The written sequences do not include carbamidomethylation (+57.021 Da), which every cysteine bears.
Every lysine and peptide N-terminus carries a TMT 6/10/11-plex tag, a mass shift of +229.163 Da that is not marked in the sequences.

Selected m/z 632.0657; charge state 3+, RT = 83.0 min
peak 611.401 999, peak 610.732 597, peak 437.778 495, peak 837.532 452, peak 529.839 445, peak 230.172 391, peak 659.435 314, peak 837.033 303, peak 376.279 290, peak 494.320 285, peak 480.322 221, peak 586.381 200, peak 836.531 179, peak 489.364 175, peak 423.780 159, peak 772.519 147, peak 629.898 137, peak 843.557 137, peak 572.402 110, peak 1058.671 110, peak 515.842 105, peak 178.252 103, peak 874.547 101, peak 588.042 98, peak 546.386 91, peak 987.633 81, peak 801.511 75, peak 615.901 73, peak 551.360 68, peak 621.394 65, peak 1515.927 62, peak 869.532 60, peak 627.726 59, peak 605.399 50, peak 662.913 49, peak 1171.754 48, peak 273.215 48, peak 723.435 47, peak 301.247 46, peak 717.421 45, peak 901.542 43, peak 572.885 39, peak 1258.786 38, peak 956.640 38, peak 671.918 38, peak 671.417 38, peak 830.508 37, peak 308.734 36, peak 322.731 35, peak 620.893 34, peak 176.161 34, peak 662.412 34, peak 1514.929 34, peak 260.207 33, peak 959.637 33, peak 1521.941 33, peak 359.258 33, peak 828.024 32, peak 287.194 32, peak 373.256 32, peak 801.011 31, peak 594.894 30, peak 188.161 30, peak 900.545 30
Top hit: GKTEIALSM(ox)LK
Assignment confidence: very strong, 99%
Alternatives: nothing close
Modified residues: oxidation on M9 | Precursor error: +9.2 ppm | Explained intensity: 52% | Protein match: Transposase (Dhaf_4711, B8FXV5) | Taxon: Desulfitobacterium hafniense | Observed mass: 1893.175 Da | Stretches of unproven order: none
Fragment matches: {"whole tag": 230.172, "b1": 287.194, "b2 2+": 322.731, "b3 2+": 373.256, "y1": 376.279, "b4 2+": 437.778, "y2": 489.364, "b5 2+": 494.320, "b6 2+": 529.839, "y3-CH4SO": 572.402, "b7 2+": 586.381, "parent-CH4SO 3+": 610.732, "b8-H2O 2+": 620.893, "b8 2+": 629.898, "y4-CH4SO": 659.435, "y4": 723.435, "y5-CH4SO": 772.519, "y6-CH4SO": 843.557, "b4": 874.547, "y7-CH4SO": 956.640, "a5": 959.637, "b5": 987.633, "b6": 1058.671, "b7": 1171.754, "b8": 1258.786}

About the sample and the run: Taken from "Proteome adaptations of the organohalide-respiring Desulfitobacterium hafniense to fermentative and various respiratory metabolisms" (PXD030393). The origin of the sample is Desulfitobacterium hafniense DCB-2. Conditions of this sample: strain: DCB-2; material: cells; extract: OFF-Gel peptide fraction; fraction: 11. Protein digestion was performed with trypsin. Tandem mass spectra were obtained on Orbitrap Fusion Lumos by means of HCD fragmentation.